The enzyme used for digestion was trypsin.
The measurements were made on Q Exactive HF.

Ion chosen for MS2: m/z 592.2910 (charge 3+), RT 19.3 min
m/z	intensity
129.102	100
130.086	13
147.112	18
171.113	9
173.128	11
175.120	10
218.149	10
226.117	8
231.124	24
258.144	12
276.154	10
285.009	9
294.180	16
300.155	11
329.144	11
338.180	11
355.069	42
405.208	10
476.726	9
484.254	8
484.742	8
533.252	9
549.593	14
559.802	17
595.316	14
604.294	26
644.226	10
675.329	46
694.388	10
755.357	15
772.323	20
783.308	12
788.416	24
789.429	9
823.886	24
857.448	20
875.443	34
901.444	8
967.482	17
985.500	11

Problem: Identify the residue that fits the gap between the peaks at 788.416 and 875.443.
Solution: The distance between the peaks is 87.027, which fits the residue mass of serine (S), 87.032.

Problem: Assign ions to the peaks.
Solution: {"129.102": "y1-H2O", "130.086": "y1-NH3", "147.112": "y1", "258.144": "y2-H2O", "276.154": "y2", "329.144": "int AQE", "533.252": "y4", "549.593": "y14^3", "604.294": "y5", "675.329": "y6", "755.357": "y13^2", "772.323": "b6", "788.416": "y7", "823.886": "y14^2", "857.448": "y8-H2O", "875.443": "y8"}

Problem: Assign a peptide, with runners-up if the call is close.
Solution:
1) KHEDFDKSLAAQEEK, 0.99